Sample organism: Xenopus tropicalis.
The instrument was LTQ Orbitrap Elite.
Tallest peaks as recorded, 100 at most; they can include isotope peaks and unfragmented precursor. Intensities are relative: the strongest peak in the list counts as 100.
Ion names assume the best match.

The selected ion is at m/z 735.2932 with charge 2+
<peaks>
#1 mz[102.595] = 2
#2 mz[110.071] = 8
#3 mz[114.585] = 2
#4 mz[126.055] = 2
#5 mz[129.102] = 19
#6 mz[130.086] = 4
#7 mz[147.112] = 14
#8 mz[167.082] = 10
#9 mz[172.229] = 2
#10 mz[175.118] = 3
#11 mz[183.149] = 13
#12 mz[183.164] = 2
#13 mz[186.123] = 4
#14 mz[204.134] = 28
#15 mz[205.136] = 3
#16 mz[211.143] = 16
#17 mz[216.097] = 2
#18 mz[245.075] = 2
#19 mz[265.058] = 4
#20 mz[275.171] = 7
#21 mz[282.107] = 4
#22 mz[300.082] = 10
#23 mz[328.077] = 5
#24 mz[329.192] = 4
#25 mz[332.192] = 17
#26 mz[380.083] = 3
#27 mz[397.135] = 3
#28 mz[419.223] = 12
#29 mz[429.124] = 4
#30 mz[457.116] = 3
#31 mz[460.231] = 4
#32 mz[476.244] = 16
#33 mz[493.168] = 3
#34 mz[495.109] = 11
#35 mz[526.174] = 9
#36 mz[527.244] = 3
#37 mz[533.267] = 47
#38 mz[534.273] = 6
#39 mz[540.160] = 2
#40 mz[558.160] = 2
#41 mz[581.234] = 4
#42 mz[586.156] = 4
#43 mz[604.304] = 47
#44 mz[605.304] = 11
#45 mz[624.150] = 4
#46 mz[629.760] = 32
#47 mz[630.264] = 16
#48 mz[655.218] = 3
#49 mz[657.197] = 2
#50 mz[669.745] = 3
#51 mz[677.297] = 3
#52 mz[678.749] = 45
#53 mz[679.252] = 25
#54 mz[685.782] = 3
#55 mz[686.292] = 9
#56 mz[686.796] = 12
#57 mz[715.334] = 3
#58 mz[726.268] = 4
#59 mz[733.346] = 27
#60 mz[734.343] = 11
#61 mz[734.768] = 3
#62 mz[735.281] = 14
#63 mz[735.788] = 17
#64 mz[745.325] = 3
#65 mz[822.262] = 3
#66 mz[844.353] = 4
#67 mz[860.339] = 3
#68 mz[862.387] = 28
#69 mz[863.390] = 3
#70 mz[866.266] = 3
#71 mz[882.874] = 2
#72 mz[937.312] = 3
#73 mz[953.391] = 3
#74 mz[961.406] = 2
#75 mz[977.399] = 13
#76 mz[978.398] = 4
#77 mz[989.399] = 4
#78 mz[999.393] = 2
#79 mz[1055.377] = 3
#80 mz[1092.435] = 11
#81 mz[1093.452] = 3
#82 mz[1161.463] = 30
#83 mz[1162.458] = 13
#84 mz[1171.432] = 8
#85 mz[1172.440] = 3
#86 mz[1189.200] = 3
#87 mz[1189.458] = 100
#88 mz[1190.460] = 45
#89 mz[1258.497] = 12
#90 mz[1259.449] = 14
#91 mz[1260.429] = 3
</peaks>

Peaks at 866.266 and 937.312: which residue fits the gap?
Delta = 71.046; match: alanine (A) (residue mass 71.037).

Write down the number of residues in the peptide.
It contains 15 residues.

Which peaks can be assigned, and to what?
147.112 (y(1)) | 204.134 (y(2)) | 275.171 (y(3)) | 332.192 (y(4)) | 419.223 (y(5)) | 476.244 (y(6)) | 533.267 (y(7)) | 604.304 (y(8)) | 733.346 (y(9)) | 862.387 (y(10)) | 1092.435 (y(12)) | 1259.449 (y(13)) | 678.749 (y(14)(2+)) | 211.143 (b(2)) | 493.168 (b(4)) | 866.266 (b(7)) | 937.312 (b(8)) | 129.102 (y(1)-H2O) | 130.086 (y(1)-NH3) | 186.123 (y(2)-H2O) | 715.334 (y(9)-H2O) | 1161.463 (y(13)-H3PO4) | 581.234 (y(13)-H3PO4(2+)) | 1258.497 (y(14)-H3PO4) | 629.760 (y(14)-H3PO4(2+)) | 669.745 (y(14)-H2O(2+)) | 953.391 (b(10)-H3PO4) | 183.149 (a(2)) | 735.281 (precursor(2+)) | 216.097 (int. SGA) | 245.075 (int. DE) | 265.058 (int. PS(ph)) | 380.083 (int. PS(ph)D) | 495.109 (int. PS(ph)DD) | 624.150 (int. PS(ph)DDE) | 205.136 (y(2) iso1) | 534.273 (y(7) iso1) | 605.304 (y(8) iso1) | 630.264 (y(14)-H3PO4(2+) iso1) | 679.252 (y(14)(2+) iso1) | 734.343 (y(9) iso1) | 735.788 (precursor(2+) iso1) | 863.390 (y(10) iso1) | 1093.452 (y(12) iso1) | 1162.458 (y(13)-H3PO4 iso1)

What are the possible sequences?
IPS(ph)DDEEAGGSGAGK (99%)

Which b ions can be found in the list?
b2, b4, b7 and b8.

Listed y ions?
y1, y2, y3, y4, y5, y6, y7, y8, y9, y10, y12, y13 and y14.

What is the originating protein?
PCNA-associated factor (pclaf, Q6AZL2), residues 89 to 103.